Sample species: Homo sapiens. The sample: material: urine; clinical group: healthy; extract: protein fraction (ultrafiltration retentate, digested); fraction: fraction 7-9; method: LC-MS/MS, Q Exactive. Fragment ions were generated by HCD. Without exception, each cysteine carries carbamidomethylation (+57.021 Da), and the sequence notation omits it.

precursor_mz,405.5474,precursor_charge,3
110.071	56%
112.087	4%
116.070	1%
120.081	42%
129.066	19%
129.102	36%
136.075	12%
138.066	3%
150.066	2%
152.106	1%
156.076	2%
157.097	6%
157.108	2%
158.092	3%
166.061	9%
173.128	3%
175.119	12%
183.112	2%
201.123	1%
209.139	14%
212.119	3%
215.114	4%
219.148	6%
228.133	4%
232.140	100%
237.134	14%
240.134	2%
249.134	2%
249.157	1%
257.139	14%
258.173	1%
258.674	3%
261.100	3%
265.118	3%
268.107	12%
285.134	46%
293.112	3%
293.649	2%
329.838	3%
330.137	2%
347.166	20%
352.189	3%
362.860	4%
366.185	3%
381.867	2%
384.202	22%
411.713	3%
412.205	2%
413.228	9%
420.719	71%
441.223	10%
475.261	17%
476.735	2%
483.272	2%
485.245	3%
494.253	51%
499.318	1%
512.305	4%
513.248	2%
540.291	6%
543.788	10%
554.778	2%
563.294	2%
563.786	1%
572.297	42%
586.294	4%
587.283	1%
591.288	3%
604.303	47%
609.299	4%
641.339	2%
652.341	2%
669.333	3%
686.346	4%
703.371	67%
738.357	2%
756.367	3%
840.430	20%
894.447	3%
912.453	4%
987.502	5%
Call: AGVFHVEKN(deam)GR (99%)
Formula: C53H83N17O16 | Theoretical neutral mass: 1213.6204 Da | Mass error: +0.0 ppm | Matched intensity: 86% | Bonds covered: 10 of 10 | Species: Homo sapiens | Residues whose order the peaks leave open: none
Ions assigned:
m/z 175.119: y1
m/z 232.140: y2
m/z 347.166: y3
m/z 475.261: y4
m/z 604.303: y5
m/z 703.371: y6
m/z 352.189: y6++
m/z 840.430: y7
m/z 420.719: y7++
m/z 987.502: y8
m/z 494.253: y8++
m/z 329.838: y8+++
m/z 543.788: y9++
m/z 362.860: y9+++
m/z 572.297: y10++
m/z 381.867: y10+++
m/z 129.066: b2
m/z 228.133: b3
m/z 157.108: y1-H2O
m/z 158.092: y1-NH3
m/z 215.114: y2-NH3
m/z 330.137: y3-NH3
m/z 586.294: y5-H2O
m/z 587.283: y5-NH3
m/z 293.649: y5-H2O++
m/z 686.346: y6-NH3
m/z 411.713: y7-H2O++
m/z 412.205: y7-NH3++
m/z 485.245: y8-H2O++
m/z 563.294: y10-H2O++
m/z 563.786: y10-NH3++
m/z 129.102: internal GV-CO
m/z 157.097: internal GV
m/z 209.139: internal HV-CO
m/z 237.134: internal HV
m/z 257.139: internal FH-CO
m/z 285.134: internal FH
m/z 384.202: internal VFH
m/z 441.223: internal GVFH
m/z 483.272: internal VFHV
m/z 513.248: internal FHVE
m/z 110.071: Imm-H
m/z 112.087: Imm-R-NH3
m/z 120.081: Imm-F